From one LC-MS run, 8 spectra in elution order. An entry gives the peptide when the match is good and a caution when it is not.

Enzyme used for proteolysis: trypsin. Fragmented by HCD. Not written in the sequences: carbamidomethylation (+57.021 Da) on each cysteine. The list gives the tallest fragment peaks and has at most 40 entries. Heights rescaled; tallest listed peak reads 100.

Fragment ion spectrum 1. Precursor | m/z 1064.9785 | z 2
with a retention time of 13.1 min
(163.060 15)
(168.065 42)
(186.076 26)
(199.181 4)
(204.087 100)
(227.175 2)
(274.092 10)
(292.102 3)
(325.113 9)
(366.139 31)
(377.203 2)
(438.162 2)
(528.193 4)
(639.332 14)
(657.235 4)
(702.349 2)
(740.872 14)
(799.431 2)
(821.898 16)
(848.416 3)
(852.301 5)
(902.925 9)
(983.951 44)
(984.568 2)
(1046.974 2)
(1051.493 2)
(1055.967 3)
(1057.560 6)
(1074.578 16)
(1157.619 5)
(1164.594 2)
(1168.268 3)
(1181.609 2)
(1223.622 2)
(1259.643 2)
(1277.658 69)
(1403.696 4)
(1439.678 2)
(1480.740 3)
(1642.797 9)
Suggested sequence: LIDNNKTEK with an N-glycan of about 1054 Da, composition not settled (strong, 90%)
Assigned peaks: HexNAc-2H2O oxonium at 168.065; HexNAc-H2O oxonium at 186.076; a2 at 199.181; HexNAc oxonium at 204.087; b2 at 227.175; HexHexNAc oxonium at 366.139; y3 at 377.203; Hex2HexNAc oxonium at 528.193; Y1++ at 639.332; Y2++ at 740.872; b7 at 799.431; Y3++ at 821.898; y7 at 848.416; Y4++ at 902.925; Y5++ at 983.951; Y0 at 1074.578; Y1 at 1277.658; Y2 at 1480.740; Y3 at 1642.797

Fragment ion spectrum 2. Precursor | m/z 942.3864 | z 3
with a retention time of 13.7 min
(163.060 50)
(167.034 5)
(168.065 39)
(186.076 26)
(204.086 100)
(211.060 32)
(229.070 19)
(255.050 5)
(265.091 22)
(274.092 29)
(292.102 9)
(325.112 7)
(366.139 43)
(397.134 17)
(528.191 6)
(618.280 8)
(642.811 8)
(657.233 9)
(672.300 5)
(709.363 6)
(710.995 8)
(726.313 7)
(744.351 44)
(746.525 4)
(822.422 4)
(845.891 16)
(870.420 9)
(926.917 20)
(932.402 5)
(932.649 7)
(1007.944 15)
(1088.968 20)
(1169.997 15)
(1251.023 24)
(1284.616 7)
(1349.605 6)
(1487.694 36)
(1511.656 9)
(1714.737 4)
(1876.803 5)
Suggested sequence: unknown

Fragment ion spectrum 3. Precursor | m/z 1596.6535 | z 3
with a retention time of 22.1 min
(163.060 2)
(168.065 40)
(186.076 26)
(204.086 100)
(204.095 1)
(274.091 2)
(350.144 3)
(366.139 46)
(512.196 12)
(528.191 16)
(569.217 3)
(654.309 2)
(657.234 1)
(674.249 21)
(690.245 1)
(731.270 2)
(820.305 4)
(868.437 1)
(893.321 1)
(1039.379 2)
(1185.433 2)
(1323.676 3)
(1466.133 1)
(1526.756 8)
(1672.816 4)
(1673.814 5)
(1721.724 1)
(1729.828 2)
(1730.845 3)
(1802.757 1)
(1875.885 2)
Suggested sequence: IVNETLYENTK plus an N-glycan near 3463 Da; its composition is open, taking the precursor as the M+1 isotope peak (strong, 90%)
Assigned peaks: HexNAc-2H2O oxonium at 168.065; HexNAc-H2O oxonium at 186.076; HexNAc oxonium at 204.086; NeuAc-H2O oxonium at 274.091; HexHexNAc oxonium at 366.139; HexHexNAcFuc oxonium at 512.196; Hex2HexNAc oxonium at 528.191; y5 at 654.309; HexHexNAcNeuAc oxonium at 657.234; y7 at 868.437; Y0 at 1323.676; Y1 at 1526.756; Y1+Fuc at 1672.816; Y1+Fuc isotope at 1673.814; Y2 at 1729.828; Y2 isotope at 1730.845; Y2+Fuc at 1875.885

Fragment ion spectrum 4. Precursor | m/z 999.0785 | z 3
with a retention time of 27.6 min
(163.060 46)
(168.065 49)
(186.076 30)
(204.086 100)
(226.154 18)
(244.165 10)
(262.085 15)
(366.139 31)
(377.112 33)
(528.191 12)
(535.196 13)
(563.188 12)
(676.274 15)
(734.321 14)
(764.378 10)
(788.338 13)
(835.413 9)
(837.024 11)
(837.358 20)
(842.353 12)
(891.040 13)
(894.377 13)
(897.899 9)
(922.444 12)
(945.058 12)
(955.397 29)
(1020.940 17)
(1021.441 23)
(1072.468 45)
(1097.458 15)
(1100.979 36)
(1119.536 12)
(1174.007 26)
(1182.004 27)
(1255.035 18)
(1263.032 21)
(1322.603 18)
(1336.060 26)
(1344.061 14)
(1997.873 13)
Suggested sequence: TCDWLPKPN(HexNAc2Hex4Fuc1)MSASCK (strong, 90%)
Order taken from the database: T1-C2, P6-K7, P8-K15
Assigned peaks: HexNAc-2H2O oxonium at 168.065; HexNAc-H2O oxonium at 186.076; HexNAc oxonium at 204.086; int PK at 226.154; b2 at 262.085; HexHexNAc oxonium at 366.139; b3 at 377.112; Hex2HexNAc oxonium at 528.191; a4 at 535.196; b4 at 563.188; b5 at 676.274; Y2+++ at 734.321; Y3+++ at 788.338; Y4+++ at 842.353; y8 at 894.377; Y0++ at 897.899; Y1+Fuc++ at 1072.468; Y2++ at 1100.979; Y2+Fuc++ at 1174.007; Y3++ at 1182.004; Y4++ at 1263.032; Y5++ at 1344.061; Y1 at 1997.873

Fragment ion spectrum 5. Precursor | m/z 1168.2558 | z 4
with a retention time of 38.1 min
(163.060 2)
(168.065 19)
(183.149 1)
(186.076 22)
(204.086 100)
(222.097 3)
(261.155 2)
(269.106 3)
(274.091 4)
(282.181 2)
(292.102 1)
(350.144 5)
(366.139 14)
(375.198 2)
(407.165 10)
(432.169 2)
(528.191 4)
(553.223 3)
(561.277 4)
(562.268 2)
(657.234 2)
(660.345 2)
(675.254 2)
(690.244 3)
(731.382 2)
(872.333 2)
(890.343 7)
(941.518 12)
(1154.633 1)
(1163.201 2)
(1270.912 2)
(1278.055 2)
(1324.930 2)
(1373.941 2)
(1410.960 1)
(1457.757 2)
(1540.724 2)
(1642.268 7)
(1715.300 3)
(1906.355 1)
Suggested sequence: MHYDQSQPPYYNVTAMNVPIAVWNGGK plus an N-glycan near 1590 Da; its composition is open (strong, 90%)
Assigned peaks: HexNAc-2H2O oxonium at 168.065; HexNAc-H2O oxonium at 186.076; HexNAc oxonium at 204.086; y3 at 261.155; b2 at 269.106; NeuAc-H2O oxonium at 274.091; int PIA at 282.181; NeuAc oxonium at 292.102; HexHexNAc oxonium at 366.139; y4 at 375.198; b3 at 432.169; Hex2HexNAc oxonium at 528.191; y5 at 561.277; HexHexNAcNeuAc oxonium at 657.234; y6 at 660.345; b5 at 675.254; y7 at 731.382; b7-H2O at 872.333; b7 at 890.343; y9 at 941.518; y11 at 1154.633; Y4+++ at 1270.912; Y5+++ at 1324.930; y14 at 1457.757; Y0++ at 1540.724; Y1++ at 1642.268

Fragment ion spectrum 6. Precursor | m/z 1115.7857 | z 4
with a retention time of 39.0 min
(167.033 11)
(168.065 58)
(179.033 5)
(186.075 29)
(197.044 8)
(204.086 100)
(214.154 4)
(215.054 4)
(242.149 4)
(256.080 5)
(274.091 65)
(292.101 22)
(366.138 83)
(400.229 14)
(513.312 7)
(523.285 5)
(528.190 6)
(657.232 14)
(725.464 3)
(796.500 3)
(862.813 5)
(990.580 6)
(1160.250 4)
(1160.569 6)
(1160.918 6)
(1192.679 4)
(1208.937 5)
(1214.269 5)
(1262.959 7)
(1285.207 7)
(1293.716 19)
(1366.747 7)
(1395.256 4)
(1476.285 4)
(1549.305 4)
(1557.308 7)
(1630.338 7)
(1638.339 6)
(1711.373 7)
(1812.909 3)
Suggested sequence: QLINALQINNTAVGHALVLPAGR carrying about 2077 Da of N-glycan of unsettled composition (strong, 90%)
Assigned peaks: HexNAc-2H2O oxonium at 168.065; HexNAc-H2O oxonium at 186.075; HexNAc oxonium at 204.086; a2 at 214.154; b2 at 242.149; HexHexNAc oxonium at 366.138; y4 at 400.229; y5 at 513.312; b5-NH3 at 523.285; Hex2HexNAc oxonium at 528.190; y7 at 725.464; y8 at 796.500; Y1+++ at 862.813; y10 at 990.580; Y1++ at 1293.716; Y1+Fuc++ at 1366.747; Y2++ at 1395.256; Y3++ at 1476.285; Y4++ at 1557.308; Y5++ at 1638.339

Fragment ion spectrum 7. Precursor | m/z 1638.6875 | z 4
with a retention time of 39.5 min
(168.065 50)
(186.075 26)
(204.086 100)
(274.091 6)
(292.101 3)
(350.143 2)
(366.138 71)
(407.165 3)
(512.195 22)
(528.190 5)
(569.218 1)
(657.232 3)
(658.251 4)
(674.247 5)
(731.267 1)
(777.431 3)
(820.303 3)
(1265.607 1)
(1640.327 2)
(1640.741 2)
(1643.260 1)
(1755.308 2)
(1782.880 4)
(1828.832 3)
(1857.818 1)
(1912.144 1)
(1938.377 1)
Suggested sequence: no peptide assigned

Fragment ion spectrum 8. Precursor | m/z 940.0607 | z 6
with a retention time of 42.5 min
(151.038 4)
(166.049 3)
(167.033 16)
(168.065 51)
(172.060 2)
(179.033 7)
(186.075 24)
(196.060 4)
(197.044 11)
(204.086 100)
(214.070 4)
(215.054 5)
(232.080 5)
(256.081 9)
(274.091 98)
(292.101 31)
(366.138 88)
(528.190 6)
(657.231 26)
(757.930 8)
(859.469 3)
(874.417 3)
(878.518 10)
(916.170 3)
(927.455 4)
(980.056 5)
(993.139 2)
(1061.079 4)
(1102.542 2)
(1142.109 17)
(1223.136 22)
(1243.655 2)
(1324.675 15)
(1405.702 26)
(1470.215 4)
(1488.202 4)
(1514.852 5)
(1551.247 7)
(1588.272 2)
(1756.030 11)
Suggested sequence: no reliable match